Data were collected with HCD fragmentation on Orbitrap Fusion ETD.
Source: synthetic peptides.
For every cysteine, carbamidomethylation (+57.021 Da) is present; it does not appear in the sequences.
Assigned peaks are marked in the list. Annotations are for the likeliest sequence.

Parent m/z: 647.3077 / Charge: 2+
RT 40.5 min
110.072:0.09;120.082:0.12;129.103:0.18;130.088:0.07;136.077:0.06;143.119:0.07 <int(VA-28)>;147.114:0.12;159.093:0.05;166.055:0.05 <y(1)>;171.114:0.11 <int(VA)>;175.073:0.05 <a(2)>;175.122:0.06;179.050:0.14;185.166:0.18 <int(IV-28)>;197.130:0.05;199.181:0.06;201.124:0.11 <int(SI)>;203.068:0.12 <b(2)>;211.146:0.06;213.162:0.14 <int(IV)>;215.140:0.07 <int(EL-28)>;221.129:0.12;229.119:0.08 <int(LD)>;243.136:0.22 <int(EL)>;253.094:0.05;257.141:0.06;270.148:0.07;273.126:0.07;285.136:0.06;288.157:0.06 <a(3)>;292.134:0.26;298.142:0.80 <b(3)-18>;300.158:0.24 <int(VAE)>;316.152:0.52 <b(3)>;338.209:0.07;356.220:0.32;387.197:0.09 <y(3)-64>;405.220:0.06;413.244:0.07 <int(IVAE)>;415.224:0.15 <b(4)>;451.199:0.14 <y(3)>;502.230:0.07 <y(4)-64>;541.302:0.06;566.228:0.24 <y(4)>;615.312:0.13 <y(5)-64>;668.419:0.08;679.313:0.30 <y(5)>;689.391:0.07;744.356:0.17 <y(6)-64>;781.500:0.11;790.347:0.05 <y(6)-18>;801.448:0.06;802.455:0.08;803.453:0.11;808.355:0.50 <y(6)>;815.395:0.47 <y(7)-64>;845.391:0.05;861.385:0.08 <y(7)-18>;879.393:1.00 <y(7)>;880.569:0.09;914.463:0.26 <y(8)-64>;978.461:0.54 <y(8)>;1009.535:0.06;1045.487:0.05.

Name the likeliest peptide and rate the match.
DSIVAELDREM(+15.99)
Confidence: very high, 99%

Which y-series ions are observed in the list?
y1, y3, y4, y5, y6, y7 and y8.